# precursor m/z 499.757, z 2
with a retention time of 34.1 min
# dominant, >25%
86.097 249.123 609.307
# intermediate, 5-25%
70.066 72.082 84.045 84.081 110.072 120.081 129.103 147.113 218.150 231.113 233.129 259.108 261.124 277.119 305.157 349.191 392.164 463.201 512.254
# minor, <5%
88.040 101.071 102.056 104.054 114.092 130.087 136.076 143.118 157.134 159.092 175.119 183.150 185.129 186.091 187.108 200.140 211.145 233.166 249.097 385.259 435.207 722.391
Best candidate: EFIPYMAK
Confidence in the match: 0.99
Monoisotopic mass: 997.4943 Da; Explained intensity: 86%; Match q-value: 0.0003; Source protein: UDP-glucose:glycoprotein glucosyltransferase 1 (Uggt1, Q6P5E4); Protein's organism: Mus musculus; Neutral mass: 997.499 Da; Residues whose order the peaks leave open: E1-F2
Fragment ions: 70.07 (immonium P), 84.05 (immonium E-H2O), 84.08 (immonium K-NH3), 86.10 (immonium L/I), 102.06 (a1), 104.05 (immonium M), 120.08 (immonium F), 129.10 (y1-H2O), 130.09 (y1-NH3), 136.08 (immonium Y), 147.11 (y1), 183.15 (internal IP-CO), 200.14 (y2-H2O), 211.15 (internal IP), 218.15 (y2), 233.13 (internal PY-CO), 249.12 (a2), 259.11 (b2-H2O), 261.12 (internal PY), 277.12 (b2), 305.16 (y5²⁺), 349.19 (y3), 392.16 (internal PYM), 463.20 (internal PYMA), 512.25 (y4), 609.31 (y5), 722.39 (y6)

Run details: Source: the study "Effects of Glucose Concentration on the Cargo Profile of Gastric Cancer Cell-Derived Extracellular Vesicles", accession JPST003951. The biological source of the sample is Mus musculus. Digested with trypsin. What were the spectra measured on? Q Exactive.